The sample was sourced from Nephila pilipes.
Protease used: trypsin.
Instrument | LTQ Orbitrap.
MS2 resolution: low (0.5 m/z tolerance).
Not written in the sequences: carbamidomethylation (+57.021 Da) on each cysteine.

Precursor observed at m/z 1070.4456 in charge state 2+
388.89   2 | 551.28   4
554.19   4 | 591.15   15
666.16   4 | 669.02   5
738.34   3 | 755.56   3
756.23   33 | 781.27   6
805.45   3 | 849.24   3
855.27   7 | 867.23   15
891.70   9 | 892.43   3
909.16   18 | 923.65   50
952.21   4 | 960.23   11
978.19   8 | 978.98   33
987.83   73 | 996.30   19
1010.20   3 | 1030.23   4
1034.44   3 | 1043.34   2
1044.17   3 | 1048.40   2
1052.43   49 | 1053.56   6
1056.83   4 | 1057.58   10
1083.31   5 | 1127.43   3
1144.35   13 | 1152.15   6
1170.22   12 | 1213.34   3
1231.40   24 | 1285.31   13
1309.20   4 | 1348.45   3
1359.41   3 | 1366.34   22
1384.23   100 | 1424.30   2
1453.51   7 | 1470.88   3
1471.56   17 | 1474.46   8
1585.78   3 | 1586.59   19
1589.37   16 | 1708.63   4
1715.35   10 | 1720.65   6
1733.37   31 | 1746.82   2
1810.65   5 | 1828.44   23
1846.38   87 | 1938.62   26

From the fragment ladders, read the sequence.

The precursor is at m/z 1070.4456, its charge is 2+, and its neutral mass is 2138.877 Da.

From the C-terminus, the y series, with water plus one proton (19.018) as its origin:
y 554.19: +535.17 = a stretch that the mass alone does not identify
y 669.02: +114.83 = D
y 756.23: +87.21 = S
y 855.27: +99.04 = V
y 1057.58: +202.31 = perhaps A + M, or D + S, or T + T (order unknown)
y 1144.35: +86.77 = S
y 1231.40: +87.05 = S
y 1359.41: +128.01 = K/Q
y 1474.46: +115.05 = D
y 1589.37: +114.91 = D
y 1720.65: +131.28 = M
MH+ exceeds the last y ion by 419.23, corresponding to a stretch that the mass alone does not identify

b series, N-terminal end first, starting from the mass of a proton (1.007):
b 551.28: +550.27 = a stretch that the mass alone does not identify
b 666.16: +114.88 = D
b 781.27: +115.11 = D
b 909.16: +127.89 = K/Q
b 996.30: +87.14 = S
b 1083.31: +87.01 = S
b 1170.22: +86.91 = S
b 1285.31: +115.09 = D
b 1384.23: +98.92 = V
b 1471.56: +87.33 = S
b 1586.59: +115.03 = D
b 1733.37: +146.78 = F
b 1846.38: +113.01 = L/I
Final b -> MH+ less water: 275.49 = perhaps C(+57.02) + D, or F + K/Q, or K/Q + M(+15.99) (order unknown)

Partial sequence: (419.23 Da)MDD(K/Q)SSSDVSDFL(275.49 Da). L is written for L/I.

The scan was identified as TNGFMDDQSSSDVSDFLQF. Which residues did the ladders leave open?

- TNGF: calculated 419.180, observed 419.23
- QF: calculated 275.127, observed 275.49
Peptide mass: 2138.874 Da (calculated).

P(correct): 99%
Explained peaks:
- 551.28: b5+
- 554.19: y4+
- 666.16: b6+
- 669.02: y5+
- 738.34: y6-H2O+
- 756.23: y6+
- 781.27: b7+
- 855.27: y7+
- 909.16: b8+
- 952.21: y8-H2O+
- 978.19: b9-H2O+
- 996.30: b9+
- 1057.58: y9+
- 1083.31: b10+
- 1127.43: y10-NH3+
- 1144.35: y10+
- 1152.15: b11-H2O+
- 1170.22: b11+
- 1213.34: y11-H2O+
- 1231.40: y11+
- 1285.31: b12+
- 1359.41: y12+
- 1366.34: b13-H2O+
- 1384.23: b13+
- 1453.51: b14-H2O+
- 1471.56: b14+
- 1474.46: y13+
- 1586.59: b15+
- 1589.37: y14+
- 1715.35: b16-H2O+
- 1720.65: y15+
- 1733.37: b16+
- 1828.44: b17-H2O+
- 1846.38: b17+